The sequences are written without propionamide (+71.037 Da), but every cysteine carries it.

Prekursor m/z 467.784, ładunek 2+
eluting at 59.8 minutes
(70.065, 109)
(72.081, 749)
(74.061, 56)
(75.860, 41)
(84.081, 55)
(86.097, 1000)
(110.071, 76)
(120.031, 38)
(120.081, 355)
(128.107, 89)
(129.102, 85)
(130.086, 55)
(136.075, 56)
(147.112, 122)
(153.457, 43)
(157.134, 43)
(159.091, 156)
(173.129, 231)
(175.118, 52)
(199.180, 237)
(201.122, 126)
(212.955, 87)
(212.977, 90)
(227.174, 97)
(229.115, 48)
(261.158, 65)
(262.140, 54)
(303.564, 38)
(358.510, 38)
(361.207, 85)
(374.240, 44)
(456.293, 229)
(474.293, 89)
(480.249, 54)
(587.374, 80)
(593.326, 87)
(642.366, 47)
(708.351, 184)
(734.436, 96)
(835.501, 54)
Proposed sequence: VTFLLVDK (prob. 0.99)
Formula: C45H75N9O12
Calculated monoisotopic mass: 933.5535 Da
Intensity explained: 70%
Bond coverage: 7 of 7
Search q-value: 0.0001
Species: Bos taurus
Observed mass: 933.553 Da
Assignments:
y1: 147.112
y2: 262.140
y3: 361.207
y4: 474.293
y5: 587.374
y6: 734.436
y7: 835.501
b2: 201.122
y1-H2O: 129.102
y1-NH3: 130.086
a2: 173.129
LL-CO internal: 199.180
LL internal: 227.174
FL internal: 261.158
FLL internal: 374.240
imm(V): 72.081
imm(T): 74.061
imm(K-NH3): 84.081
imm(L/I): 86.097
imm(F): 120.081

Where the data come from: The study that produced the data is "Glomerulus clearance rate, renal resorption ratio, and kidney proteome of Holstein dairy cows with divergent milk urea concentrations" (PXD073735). In terms of species, the sample is from Bos taurus. Experimental condition: strain: German Holstein; material: kidney cortex and medulla; medium: total mixed ration, 15% crude protein. For digestion, trypsin was used. The mass spectrometer was Q Exactive HF.